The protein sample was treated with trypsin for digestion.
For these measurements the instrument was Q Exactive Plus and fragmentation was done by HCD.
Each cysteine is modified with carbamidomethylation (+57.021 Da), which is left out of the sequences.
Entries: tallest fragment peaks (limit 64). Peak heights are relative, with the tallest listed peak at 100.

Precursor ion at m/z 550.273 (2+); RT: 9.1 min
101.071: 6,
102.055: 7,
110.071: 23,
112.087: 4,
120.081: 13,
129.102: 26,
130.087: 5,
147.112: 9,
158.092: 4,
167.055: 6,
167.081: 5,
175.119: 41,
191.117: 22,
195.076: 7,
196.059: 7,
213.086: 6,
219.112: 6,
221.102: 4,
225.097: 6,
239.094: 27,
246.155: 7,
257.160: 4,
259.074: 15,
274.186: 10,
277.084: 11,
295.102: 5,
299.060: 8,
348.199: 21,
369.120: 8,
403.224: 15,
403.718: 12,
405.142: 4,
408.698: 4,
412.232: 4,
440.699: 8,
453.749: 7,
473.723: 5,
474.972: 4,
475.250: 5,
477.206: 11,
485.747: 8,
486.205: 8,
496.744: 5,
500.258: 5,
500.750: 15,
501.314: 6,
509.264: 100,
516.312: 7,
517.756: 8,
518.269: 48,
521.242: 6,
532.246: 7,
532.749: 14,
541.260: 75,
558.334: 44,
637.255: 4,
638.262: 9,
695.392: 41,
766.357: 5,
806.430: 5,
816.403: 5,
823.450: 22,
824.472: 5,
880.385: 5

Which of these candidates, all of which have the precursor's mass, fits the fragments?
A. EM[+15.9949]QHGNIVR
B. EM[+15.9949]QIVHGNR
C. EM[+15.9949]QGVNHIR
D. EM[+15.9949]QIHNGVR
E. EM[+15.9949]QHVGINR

A, EM[+15.9949]QHGNIVR. Ion types: b and y; matched: 11 for A, 8 for B, 8 for C, 9 for D and 9 for E.

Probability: 0.90
What each peak is: 175.119 -> y1+ | 274.186 -> y2+ | 501.314 -> y4+ | 558.334 -> y5+ | 695.392 -> y6+ | 348.199 -> y6++ | 823.450 -> y7+ | 412.232 -> y7++ | 485.747 -> y8++ | 277.084 -> b2+ | 405.142 -> b3+ | 158.092 -> y1-NH3+ | 257.160 -> y2-NH3+ | 806.430 -> y7-NH3+ | 403.718 -> y7-NH3++ | 453.749 -> y8-CH4SO++ | 213.086 -> b2-CH4SO+ | 259.074 -> b2-H2O+ | 102.055 -> a1+ | 518.269 -> precursor-CH4SO++ | 541.260 -> precursor-H2O++ | 101.071 -> imm(Q) | 110.071 -> imm(H) | 112.087 -> imm(R-NH3)